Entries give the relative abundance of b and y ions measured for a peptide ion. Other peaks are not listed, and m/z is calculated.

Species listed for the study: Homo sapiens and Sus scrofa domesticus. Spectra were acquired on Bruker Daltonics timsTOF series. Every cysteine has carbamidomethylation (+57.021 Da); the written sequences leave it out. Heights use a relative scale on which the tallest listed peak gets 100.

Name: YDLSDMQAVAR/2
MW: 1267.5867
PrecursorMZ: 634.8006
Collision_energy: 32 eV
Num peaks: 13
246.156 66 y2
279.098 97 b2
345.224 69 y3
392.182 15 b3
479.214 47 b4
544.320 100 y5
594.241 72 b5
675.361 69 y6
790.388 96 y7
877.420 67 y8
924.377 84 b8
990.504 54 y9
1105.531 22 y10

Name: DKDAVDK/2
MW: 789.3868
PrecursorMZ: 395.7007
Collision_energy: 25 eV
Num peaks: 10
244.129 28 b2
262.140 40 y2
359.156 31 b3
361.208 38 y3
430.193 26 b4
432.245 35 y4
529.262 34 b5
547.272 100 y5
644.289 26 b6
675.367 24 y6

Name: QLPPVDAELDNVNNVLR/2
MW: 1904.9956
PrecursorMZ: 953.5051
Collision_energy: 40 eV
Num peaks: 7
339.203 100 b3
615.357 78 y5
714.426 67 y6
721.388 50 b7
828.469 73 y7
943.496 55 y8
1256.659 11 y11

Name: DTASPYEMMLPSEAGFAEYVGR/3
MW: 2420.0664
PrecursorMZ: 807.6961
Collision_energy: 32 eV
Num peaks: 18
375.151 22 b4
421.214 39 y7 2+
494.272 19 y4
593.280 25 y11 2+
623.315 28 y5
635.267 16 b6
641.807 100 y12 2+
694.352 26 y6
698.349 52 y13 2+
764.310 19 b7
841.420 9 y7
895.350 16 b8
898.442 19 y8
969.479 21 y9
1023.969 25 y18 2+
1026.391 13 b9
1098.521 8 y10
1139.475 15 b10

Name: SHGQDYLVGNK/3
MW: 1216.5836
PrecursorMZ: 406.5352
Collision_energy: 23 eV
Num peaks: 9
225.098 24 b2
261.156 32 y2
318.177 14 y3
410.178 11 b4
417.246 52 y4
525.205 100 b5
530.330 19 y5
688.269 37 b6
801.353 47 b7

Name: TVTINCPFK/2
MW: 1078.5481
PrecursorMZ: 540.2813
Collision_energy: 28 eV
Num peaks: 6
391.234 100 y3
415.255 9 b4
551.265 39 y4
665.308 89 y5
778.392 41 y6
879.439 100 y7

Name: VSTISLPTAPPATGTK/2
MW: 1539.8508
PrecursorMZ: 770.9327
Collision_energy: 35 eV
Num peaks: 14
288.155 66 b3
401.239 75 b4
406.230 85 y4
488.271 75 b5
574.320 50 y6
601.356 73 b6
671.372 100 y7
698.408 33 b7
742.409 54 y8
843.457 23 y9
870.493 11 b9
940.510 87 y10
1053.594 24 y11
1140.626 31 y12

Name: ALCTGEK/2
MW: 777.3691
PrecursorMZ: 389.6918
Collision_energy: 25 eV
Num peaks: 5
276.155 29 y2
333.177 50 y3
434.225 24 y4
594.255 100 y5
707.339 45 y6

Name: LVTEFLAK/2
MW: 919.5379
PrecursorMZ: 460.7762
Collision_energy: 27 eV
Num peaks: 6
218.150 76 y2
331.234 77 y3
478.302 53 y4
607.345 43 y5
708.393 100 y6
807.461 65 y7

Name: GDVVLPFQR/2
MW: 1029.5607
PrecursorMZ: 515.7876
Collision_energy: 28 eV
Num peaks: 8
272.124 49 b3
371.193 31 b4
450.246 42 y3
484.277 58 b5
547.299 100 y4
660.383 52 y5
728.398 28 b7
759.451 47 y6

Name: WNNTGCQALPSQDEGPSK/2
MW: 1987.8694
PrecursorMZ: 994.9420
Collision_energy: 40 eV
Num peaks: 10
331.198 79 y3
388.219 45 y4
516.220 51 b4
517.262 51 y5
733.272 60 b6
847.379 58 y8
861.331 61 b7
944.432 100 y9
1045.452 88 b9
1128.553 35 y11

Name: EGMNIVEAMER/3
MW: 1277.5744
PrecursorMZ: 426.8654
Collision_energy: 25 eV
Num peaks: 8
304.162 46 y2
318.112 34 b3
432.155 42 b4
435.202 23 y3
506.239 38 y4
545.239 26 b5
635.282 100 y5
734.350 27 y6